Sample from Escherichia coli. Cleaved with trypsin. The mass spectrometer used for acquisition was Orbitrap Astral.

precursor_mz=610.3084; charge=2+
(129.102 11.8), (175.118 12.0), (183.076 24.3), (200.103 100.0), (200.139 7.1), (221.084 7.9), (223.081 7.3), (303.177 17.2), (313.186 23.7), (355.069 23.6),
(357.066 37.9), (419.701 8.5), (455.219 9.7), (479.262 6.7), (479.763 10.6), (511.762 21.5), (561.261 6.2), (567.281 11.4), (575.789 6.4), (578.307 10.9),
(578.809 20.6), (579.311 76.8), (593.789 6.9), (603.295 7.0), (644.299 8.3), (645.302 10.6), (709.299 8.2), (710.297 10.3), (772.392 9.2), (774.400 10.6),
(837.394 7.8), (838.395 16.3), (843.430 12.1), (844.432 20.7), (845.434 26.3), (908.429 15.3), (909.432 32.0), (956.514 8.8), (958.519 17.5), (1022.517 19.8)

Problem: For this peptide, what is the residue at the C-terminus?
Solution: Arginine (R).

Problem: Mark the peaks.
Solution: y1 +R at 175.118 | y2 +Q at 303.177 | y4 +EE at 561.261 | b2 +AQ at 200.103 | b3 +I at 313.186 | y5-CH4SO at 644.299 | y6-CH4SO at 772.392 | y7-CH4SO at 843.430 | y8-CH4SO at 956.514 | b2-NH3 at 183.076 | parent-CH4SO++ at 578.307

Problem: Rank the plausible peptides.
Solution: AQIAKM[Oxidation]EEQR
Chance of being right: 99%